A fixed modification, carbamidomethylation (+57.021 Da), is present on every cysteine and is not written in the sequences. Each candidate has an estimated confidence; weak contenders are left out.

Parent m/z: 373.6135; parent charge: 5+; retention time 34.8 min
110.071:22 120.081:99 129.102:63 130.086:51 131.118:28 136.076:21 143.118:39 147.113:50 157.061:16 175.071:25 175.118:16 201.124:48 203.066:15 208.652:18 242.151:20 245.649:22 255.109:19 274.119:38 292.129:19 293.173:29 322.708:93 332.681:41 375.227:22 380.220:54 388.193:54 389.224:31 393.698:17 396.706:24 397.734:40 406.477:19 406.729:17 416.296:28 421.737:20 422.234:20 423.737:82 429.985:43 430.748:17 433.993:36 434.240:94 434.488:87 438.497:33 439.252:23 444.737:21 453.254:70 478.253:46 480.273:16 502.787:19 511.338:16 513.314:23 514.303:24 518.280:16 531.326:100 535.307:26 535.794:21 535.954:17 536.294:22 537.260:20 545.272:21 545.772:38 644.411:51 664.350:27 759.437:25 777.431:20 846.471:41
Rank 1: LQIRHEQISDLDRLK [99%]
Formula: C80H138N26O25
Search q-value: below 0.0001
Protein match: Tripeptidyl-peptidase 2 (Tpp2, Q64514)
Residues: 890-904
Species: Mus musculus
Neutral mass: 1863.031 Da
Assignments: 110.07 = imm. H | 129.10 = y1-H2O | 130.09 = y1-NH3 | 147.11 = y1 | 175.07 = int. SD-CO | 201.12 = int. IS | 203.07 = int. SD | 208.65 = y3^2 | 242.15 = b2 | 322.71 = y5^2 | 380.22 = y6^2 | 389.22 = b6^2 | 416.30 = y3 | 423.74 = y7^2 | 444.74 = b7-NH3^2 | 453.25 = b7^2 | 480.27 = y8^2 | 511.34 = b4 | 513.31 = y4-H2O | 514.30 = y4-NH3 | 531.33 = y4 | 535.31 = y9-H2O^2 | 535.79 = y9-NH3^2 | 536.29 = int. IRHE | 644.41 = y5 | 759.44 = y6 | 777.43 = b6 | 846.47 = y7

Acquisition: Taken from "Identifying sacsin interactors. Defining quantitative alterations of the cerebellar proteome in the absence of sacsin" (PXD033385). Organisms in this study: Homo sapiens and Mus musculus. The sample: strain: C57BL/6; material: cerebellum; genotype: wild type; extract: whole tissue lysate (8 M urea); method: Orbitrap Exploris 480. Protease used: trypsin. Note that fragmentation was by HCD.